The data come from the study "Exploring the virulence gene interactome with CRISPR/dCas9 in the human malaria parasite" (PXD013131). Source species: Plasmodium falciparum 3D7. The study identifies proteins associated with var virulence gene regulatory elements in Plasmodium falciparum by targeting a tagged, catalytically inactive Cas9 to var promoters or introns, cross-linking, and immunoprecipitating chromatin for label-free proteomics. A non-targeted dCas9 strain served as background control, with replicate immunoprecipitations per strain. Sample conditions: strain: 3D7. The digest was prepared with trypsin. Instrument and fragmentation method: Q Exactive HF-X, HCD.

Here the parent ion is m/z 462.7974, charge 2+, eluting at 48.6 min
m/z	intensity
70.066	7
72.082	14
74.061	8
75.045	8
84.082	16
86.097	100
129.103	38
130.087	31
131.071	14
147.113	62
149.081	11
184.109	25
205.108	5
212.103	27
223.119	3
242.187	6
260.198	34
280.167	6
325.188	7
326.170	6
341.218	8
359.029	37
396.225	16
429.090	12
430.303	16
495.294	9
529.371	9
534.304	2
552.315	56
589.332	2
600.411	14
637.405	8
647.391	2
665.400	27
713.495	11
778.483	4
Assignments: 72.082: immonium V | 84.082: immonium K-NH3 | 86.097: immonium L/I | 129.103: y1-H2O | 130.087: y1-NH3 | 147.113: y1 | 184.109: a2 | 212.103: b2 | 242.187: y2-H2O | 260.198: y2 | 325.188: b3 | 341.218: int. IAVG | 396.225: b4 | 430.303: y4 | 495.294: b5 | 529.371: y5 | 534.304: b6-H2O | 552.315: b6 | 600.411: y6 | 637.405: a7 | 647.391: b7-H2O | 665.400: b7 | 713.495: y7 | 778.483: b8
Suggested sequence: QT[Dehydrated]IAVGIIK
Assignment confidence: highly likely
Modified residues: dehydration on T2 | Mass error: -0.2 ppm | Matched intensity: 82% | Cleavages seen: 7 of 8 | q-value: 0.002 | Species: Plasmodium falciparum